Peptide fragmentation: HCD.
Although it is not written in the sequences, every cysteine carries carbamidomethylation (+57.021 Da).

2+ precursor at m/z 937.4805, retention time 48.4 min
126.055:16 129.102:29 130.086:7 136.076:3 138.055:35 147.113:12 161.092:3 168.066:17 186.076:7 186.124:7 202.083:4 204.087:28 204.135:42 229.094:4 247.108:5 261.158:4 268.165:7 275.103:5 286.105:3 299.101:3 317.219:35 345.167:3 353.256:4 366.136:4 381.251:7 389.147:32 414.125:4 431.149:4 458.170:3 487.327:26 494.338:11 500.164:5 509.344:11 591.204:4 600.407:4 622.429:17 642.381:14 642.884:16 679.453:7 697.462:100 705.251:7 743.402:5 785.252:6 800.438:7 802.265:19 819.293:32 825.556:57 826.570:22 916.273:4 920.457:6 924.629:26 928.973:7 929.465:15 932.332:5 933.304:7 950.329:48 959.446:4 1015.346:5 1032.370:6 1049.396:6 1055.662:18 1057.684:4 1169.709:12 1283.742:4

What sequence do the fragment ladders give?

Precursor m/z 937.4805 at 2+ works out to 1872.946 Da neutral mass.

With water plus a proton (19.018) as the starting point, the y ladder from the C-terminus reads:
y1 147.113: +128.095 = K
y2 204.135: +57.022 = G
y3 317.219: +113.084 = L/I
y5 487.327: +170.108 = a gap that could be A + V, or G + L/I
y6 600.407: +113.080 = L/I
y7 697.462: +97.055 = P
y8 825.556: +128.094 = K
y9 924.629: +99.073 = V
y10 1055.662: +131.033 = M
y11 1169.709: +114.047 = N
y12 1283.742: +114.033 = N
The whole peptide (MH+) lies 590.21 above the last y ion, matching an open gap

b series, read from the N-terminus, beginning at a proton (1.007):
b(n) 275.103: +274.096 = an open gap
b(n) 389.147: +114.044 = N
b(n) 591.204: +202.057 = a gap that could be D + S
b(n) 705.251: +114.047 = N
b(n) 819.293: +114.042 = N
b(n) 950.329: +131.036 = M
b(n) 1049.396: +99.067 = V

Combined: [274.096]N[202.057]NNMVKPL[170.108]LGK. These steps give only the mass of each gap. I and L are not distinguished.

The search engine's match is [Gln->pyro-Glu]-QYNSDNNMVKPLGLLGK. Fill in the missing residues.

- [Gln->pyro-Glu]-QY: calculated 274.095, observed 274.096
- SD: calculated 202.059, observed 202.057
- GL: calculated 170.106, observed 170.108
The peptide's calculated mass is 1872.940 Da.

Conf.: firm
Fragment assignments: 129.102 = y1-H2O+, 130.086 = y1-NH3+, 136.076 = imm. Y, 147.113 = y1+, 186.124 = y2-H2O+, 202.083 = internal NS, 204.135 = y2+, 229.094 = internal NN, 247.108 = a2+, 268.165 = internal PLG, 275.103 = b2+, 317.219 = y3+, 381.251 = internal PLGL, 389.147 = b3+, 458.170 = b4-H2O+, 487.327 = y5+, 494.338 = internal PLGLL, 591.204 = b5+, 600.407 = y6+, 642.381 = y12++, 642.884 = y12++ 13C, 697.462 = y7+, 705.251 = b6+, 743.402 = y14++, 800.438 = y15++, 802.265 = b7-NH3+, 819.293 = b7+, 825.556 = y8+, 924.629 = y9+, 928.973 = precursor-NH3++, 932.332 = b8-H2O+, 933.304 = b8-NH3+, 950.329 = b8+, 1032.370 = b9-NH3+, 1049.396 = b9+, 1055.662 = y10+, 1169.709 = y11+, 1283.742 = y12+